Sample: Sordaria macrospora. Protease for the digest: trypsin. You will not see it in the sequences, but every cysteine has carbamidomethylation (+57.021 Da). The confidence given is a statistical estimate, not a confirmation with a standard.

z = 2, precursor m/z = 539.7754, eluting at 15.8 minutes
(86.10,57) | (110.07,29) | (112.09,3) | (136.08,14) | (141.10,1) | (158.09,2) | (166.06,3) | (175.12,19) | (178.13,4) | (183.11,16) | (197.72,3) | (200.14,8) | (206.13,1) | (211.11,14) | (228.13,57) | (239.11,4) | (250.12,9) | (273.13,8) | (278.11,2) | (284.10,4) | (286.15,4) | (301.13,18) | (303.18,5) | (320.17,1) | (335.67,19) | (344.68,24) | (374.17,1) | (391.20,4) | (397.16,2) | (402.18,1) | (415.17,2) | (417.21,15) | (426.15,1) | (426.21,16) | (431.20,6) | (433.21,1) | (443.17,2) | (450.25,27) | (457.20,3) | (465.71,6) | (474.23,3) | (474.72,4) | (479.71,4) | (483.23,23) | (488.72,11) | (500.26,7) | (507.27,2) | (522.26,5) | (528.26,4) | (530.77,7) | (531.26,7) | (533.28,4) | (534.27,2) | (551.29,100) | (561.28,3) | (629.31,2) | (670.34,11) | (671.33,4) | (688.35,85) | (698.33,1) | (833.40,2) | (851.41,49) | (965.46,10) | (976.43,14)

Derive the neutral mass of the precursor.
It comes to 1077.536 Da, via (m/z − 1.00728) × 2.

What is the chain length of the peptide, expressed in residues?
8 residues long.

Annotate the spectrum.
y1 +R 175.12; y2 +Q 303.18; y3 +F 450.25; y4 +T 551.29; y5 +H 688.35; y5^2+ 344.68; y6 +Y 851.41; y6^2+ 426.21; y7 +N 965.46; y7^2+ 483.23; b2 +LN 228.13; b3 +Y 391.20; b4 +H 528.26; b5 +T 629.31; y1-NH3 158.09; y2-NH3 286.15; y4-H2O 533.28; y4-NH3 534.27; y5-H2O 670.34; y5-NH3 671.33; y5-H2O^2+ 335.67; y6-H2O 833.40; y6-H2O^2+ 417.21; y7-H2O^2+ 474.23; y7-NH3^2+ 474.72; b2-NH3 211.11; b3-NH3 374.17; a2 200.14; a4 500.26; precursor-H2O^2+ 530.77; precursor-NH3^2+ 531.26; internal-HT 239.11; internal-NY-CO 250.12; internal-YH-CO 273.13; internal-NY 278.11; internal-YH 301.13; internal-YHT 402.18; internal-NYH 415.17; Imm-L/I 86.10; Imm-H 110.07; Imm-R-NH3 112.09; Imm-Y 136.08

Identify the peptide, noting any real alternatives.
* LNYHTFQR [99%]